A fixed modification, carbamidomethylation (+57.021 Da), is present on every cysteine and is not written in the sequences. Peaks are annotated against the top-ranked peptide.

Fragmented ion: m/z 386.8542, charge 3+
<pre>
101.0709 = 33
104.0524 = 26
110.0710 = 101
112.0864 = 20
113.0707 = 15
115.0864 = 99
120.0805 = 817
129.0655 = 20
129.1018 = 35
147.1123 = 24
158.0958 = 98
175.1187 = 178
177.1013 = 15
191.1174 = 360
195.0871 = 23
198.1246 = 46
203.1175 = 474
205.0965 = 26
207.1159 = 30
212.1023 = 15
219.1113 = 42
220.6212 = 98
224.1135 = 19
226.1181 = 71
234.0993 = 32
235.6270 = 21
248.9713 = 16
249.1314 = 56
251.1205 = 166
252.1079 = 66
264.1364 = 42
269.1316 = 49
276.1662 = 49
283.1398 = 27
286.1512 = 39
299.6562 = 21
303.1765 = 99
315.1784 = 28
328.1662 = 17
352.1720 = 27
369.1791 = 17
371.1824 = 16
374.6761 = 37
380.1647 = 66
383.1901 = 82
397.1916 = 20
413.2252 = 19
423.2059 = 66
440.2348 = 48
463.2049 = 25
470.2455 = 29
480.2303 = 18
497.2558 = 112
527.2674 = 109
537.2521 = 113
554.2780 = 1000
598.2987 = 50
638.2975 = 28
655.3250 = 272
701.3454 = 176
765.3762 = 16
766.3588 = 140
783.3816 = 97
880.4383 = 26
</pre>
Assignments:
ion	m/z
y1 +R	175.1187
y2 +T	276.1662
y3 +H	413.2252
y3++	207.1159
y4 +G	470.2455
y4++	235.6270
y5 +G	527.2674
y5++	264.1364
y6 +A	598.2987
y6++	299.6562
y7 +G	655.3250
y7++	328.1662
y8 +Q	783.3816
y9 +P	880.4383
y7-NH3	638.2975
y8-H2O	765.3762
y8-NH3	766.3588
y8-H2O++	383.1901
a2	251.1205
internal GGH	252.1079
internal PQG	283.1398
Q immonium	101.0709
M immonium	104.0524
H immonium	110.0710
R-NH3 immonium	112.0864
F immonium	120.0805
Ranking:
1) FMPQGAGGHTR | high, 99%
Calculated mass: 1157.5400 Da | Mass error: +0.7 ppm | Precursor neutral mass: 1157.541 Da

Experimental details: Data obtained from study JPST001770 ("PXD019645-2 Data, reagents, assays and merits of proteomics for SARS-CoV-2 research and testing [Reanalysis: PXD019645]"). The proteins were cleaved with trypsin. Analysis was carried out on Orbitrap Fusion Lumos.